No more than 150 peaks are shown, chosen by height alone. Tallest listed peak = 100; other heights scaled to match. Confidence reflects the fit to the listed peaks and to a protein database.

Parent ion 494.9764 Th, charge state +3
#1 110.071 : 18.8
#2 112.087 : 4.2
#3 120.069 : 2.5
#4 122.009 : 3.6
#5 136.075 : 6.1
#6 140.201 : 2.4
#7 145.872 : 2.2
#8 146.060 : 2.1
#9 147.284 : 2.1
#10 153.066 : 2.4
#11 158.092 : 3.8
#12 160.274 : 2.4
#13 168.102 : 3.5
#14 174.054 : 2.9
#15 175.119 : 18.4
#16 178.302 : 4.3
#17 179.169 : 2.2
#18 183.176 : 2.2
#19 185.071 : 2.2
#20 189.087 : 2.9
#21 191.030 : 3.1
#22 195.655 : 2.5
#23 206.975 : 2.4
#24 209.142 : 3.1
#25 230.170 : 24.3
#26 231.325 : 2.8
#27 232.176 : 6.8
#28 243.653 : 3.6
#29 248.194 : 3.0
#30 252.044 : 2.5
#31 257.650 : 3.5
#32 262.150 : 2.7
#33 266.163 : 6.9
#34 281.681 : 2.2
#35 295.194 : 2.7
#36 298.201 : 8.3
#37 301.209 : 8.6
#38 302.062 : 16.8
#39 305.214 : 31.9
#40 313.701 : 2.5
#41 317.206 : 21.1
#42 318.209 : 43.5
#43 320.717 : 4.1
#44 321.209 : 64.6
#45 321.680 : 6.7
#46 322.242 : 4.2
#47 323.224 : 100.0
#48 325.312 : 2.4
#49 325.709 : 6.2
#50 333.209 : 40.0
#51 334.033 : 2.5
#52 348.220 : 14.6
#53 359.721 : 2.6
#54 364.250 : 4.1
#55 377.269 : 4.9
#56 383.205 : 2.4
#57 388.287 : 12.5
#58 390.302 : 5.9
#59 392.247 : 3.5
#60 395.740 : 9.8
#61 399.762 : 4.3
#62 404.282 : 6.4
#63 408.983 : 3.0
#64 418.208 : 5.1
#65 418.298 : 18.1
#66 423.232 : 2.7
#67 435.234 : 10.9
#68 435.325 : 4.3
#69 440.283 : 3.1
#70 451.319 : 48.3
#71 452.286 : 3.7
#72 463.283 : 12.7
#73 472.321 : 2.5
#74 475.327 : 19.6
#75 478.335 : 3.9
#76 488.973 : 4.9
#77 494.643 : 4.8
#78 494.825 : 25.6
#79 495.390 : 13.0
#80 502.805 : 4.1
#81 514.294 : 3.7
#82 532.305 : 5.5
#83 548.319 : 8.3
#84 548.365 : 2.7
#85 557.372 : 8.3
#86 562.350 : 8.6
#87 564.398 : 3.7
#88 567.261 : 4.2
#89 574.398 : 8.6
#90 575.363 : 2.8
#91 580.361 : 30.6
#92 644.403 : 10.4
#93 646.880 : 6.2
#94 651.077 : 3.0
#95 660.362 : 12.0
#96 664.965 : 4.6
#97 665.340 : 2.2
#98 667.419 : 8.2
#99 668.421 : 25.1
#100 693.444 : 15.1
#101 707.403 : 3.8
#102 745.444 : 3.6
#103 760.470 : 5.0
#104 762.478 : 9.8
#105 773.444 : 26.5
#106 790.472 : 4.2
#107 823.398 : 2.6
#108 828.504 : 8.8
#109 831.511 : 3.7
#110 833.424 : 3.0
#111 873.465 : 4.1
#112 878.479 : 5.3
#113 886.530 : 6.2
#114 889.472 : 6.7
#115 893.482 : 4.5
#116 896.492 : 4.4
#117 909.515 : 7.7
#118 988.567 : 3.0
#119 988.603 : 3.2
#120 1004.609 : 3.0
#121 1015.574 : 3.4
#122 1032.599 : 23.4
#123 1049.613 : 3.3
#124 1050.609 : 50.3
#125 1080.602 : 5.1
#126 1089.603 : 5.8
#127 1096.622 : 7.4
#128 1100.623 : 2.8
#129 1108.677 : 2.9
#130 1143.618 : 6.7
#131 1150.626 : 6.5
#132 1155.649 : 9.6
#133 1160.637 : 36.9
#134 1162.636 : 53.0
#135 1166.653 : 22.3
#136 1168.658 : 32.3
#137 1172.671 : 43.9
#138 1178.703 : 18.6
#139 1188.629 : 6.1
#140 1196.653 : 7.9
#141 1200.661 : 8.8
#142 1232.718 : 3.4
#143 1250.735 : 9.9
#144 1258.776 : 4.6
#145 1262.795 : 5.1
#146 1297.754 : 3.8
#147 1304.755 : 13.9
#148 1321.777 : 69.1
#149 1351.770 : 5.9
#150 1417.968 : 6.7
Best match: (tmtpro)-IRSELEK(tmtpro) 0.95
Modified residues: a TMTpro tag on the N-terminus and a TMTpro tag on K7 | Chemical formula: C53[13C]14H117N13[15N]4O19 | Calculated mass: 1481.9063 Da | Precursor error: +0.7 ppm | Backbone bonds with an ion: 5 of 6 | From protein: Serine/threonine-protein kinase MRCK beta (Cdc42bpb, Q7TT50) | Observed mass: 1481.907 Da
Labelled peaks: 112.087 (Imm-R-17), 281.681 (y2-18^2+), 305.214 (tag ion), 390.302 (a1), 395.740 (b4^2+), 418.298 (b1), 451.319 (y1), 452.286 (b5^2+), 488.973 (parent-18^3+), 557.372 (b2-17), 562.350 (y2-18), 574.398 (b2), 580.361 (y2), 644.403 (b3-17), 693.444 (y3), 762.478 (a4), 773.444 (b4-17), 790.472 (b4), 886.530 (b5-17), 909.515 (y5), 1004.609 (a6), 1015.574 (b6-17), 1032.599 (b6)

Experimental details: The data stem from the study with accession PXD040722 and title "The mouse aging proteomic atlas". Sampled organism(s): Mus musculus. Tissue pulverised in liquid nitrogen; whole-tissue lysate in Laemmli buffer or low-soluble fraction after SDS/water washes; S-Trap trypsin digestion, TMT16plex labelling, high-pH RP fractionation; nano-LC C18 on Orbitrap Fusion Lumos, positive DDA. Conditions of this sample: strain: C57BL/6J; genotype: wild type; mixed in run: ages 6, 15, 24 and 30 months. The peptides result from digestion with trypsin. Recorded on Orbitrap Fusion Lumos.